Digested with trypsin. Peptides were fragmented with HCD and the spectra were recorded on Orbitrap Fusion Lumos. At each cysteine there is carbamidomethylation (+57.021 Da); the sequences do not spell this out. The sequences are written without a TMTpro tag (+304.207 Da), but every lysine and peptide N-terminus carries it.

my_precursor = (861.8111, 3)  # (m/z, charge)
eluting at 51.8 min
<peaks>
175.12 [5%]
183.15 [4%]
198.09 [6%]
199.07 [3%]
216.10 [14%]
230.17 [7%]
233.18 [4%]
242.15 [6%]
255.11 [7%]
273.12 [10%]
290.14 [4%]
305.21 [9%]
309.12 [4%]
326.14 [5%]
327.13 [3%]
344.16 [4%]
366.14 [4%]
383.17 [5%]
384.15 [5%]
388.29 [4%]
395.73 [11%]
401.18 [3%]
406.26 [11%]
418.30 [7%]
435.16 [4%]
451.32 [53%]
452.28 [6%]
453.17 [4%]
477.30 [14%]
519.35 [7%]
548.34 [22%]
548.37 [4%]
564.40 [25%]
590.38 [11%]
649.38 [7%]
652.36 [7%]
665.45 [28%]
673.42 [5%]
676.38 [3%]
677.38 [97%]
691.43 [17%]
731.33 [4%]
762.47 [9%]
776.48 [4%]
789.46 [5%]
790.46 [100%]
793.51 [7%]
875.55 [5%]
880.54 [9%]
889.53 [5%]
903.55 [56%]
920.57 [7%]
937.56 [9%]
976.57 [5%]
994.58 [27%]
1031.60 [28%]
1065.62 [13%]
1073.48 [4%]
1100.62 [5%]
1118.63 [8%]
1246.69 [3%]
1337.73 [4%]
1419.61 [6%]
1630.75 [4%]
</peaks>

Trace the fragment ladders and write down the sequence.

With a charge of 3+, the precursor at m/z 861.8111 amounts to 2582.411 Da as a neutral molecule.

The y series is read from the C-terminus and starts from water plus a proton (19.018):
y1 451.32: +432.30 = K(+304.21)
y2 564.40: +113.08 = L/I
y3 665.45: +101.05 = T
y4 793.51: +128.06 = Q
y5 880.54: +87.03 = S
y6 937.56: +57.02 = G
y7 994.58: +57.02 = G
y8 1065.62: +71.04 = A
y 1337.73: +272.11 = a gap, not read here
Mass difference, last y ion to MH+: 1245.69 = a gap, not read here

Reading the b ions from the N-terminus, with a proton (1.007) as the start:
b1 406.26: +405.25 = T with the terminal +304.21
b2 477.30: +71.04 = A
b3 548.34: +71.04 = A
b4 677.38: +129.04 = E
b5 790.46: +113.08 = L/I
b6 903.55: +113.09 = L/I
b7 1031.60: +128.05 = Q
b8 1118.63: +87.03 = S
b9 1246.69: +128.06 = Q

Putting the steps together: TAAELLQSQ(272.11 Da)AGGSQTLK. This is not a full sequence. L stands for leucine or isoleucine, which have the same mass.

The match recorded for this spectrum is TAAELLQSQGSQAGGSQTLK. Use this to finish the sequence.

The gap of 272.11 is GSQ, calculated 272.112.
The whole peptide comes to 2582.416 Da, against 2582.411 measured.

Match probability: 99%
Assigned peaks: y1 451.32, y2 564.40, y3 665.45, y4 793.51, y5 880.54, y6 937.56, y7 994.58, y8 1065.62, y11 1337.73, b1 406.26, b2 477.30, b3 548.34, b4 677.38, b5 790.46, b6 903.55, b7 1031.60, b8 1118.63, b9 1246.69, y4-NH3 776.48, y7-H2O 976.57, b8-H2O 1100.62, a4 649.38, a5 762.47, a6 875.55, int(QS-H2O) 198.09, int(QS) 216.10, int(LQ) 242.15, int(SQG-H2O) 255.11, int(SQG) 273.12, int(QSQ-H2O) 326.14, int(QSQ) 344.16, int(QSQG) 401.18, cleaved tag 305.21